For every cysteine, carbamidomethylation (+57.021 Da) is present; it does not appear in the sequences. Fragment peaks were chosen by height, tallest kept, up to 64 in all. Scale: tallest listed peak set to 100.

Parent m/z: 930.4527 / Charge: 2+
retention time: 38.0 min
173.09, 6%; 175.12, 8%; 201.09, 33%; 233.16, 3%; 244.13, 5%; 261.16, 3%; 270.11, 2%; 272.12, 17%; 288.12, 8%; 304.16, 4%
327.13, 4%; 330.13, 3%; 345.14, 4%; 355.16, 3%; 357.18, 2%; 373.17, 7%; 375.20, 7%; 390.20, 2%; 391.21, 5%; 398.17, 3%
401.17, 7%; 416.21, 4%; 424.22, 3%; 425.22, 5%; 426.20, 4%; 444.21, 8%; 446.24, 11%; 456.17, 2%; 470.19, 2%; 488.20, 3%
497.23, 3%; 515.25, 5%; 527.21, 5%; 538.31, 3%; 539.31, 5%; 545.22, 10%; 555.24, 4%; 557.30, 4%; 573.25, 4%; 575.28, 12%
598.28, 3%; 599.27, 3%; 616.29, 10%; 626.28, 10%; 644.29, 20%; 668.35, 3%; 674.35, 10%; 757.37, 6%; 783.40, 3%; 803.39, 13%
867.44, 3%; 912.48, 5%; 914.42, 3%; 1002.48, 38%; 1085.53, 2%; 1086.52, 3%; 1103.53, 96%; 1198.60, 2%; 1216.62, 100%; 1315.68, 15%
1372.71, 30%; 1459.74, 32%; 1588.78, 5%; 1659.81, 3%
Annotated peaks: 175.12: y(1), 304.16: y(2), 375.20: y(3), 446.24: y(4), 575.28: y(5), 674.35: y(6), 803.39: y(7), 1002.48: y(9), 1103.53: y(10), 1216.62: y(11), 1315.68: y(12), 1372.71: y(13), 1459.74: y(14), 1588.78: y(15), 1659.81: y(16), 201.09: b(2), 272.12: b(3), 401.17: b(4), 488.20: b(5), 545.22: b(6), 644.29: b(7), 757.37: b(8), 914.42: y(8)-NH3, 1085.53: y(10)-H2O, 1086.52: y(10)-NH3, 1198.60: y(11)-H2O, 470.19: b(5)-H2O, 527.21: b(6)-H2O, 626.28: b(7)-H2O, 173.09: a(2), 244.13: a(3), 373.17: a(4), 616.29: a(7), 270.11: int. AES-H2O, 288.12: int. AES, 330.13: int. EAE, 345.14: int. AESG, 357.18: int. QEV
Assignment: AEAESGVITAQEVEAAER 99%
Mods: none
Formula: C76H126N22O32
Precursor error: -0.0 ppm
Share of listed intensity explained: 85%
Backbone bonds with an ion: 15 of 17

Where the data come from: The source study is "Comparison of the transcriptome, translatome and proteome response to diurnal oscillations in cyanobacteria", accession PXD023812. Source organism: Synechocystis sp. PCC 6803 substr. GT-I. Sample conditions: strain: PCC 6803 substrain GT-I; material: cells; medium: BG-11; setting: turbidostat photobioreactor, artificial day-night light regime, 7% CO2. The proteins were cleaved with trypsin. The instrument was Q Exactive HF, and the fragmentation method was HCD.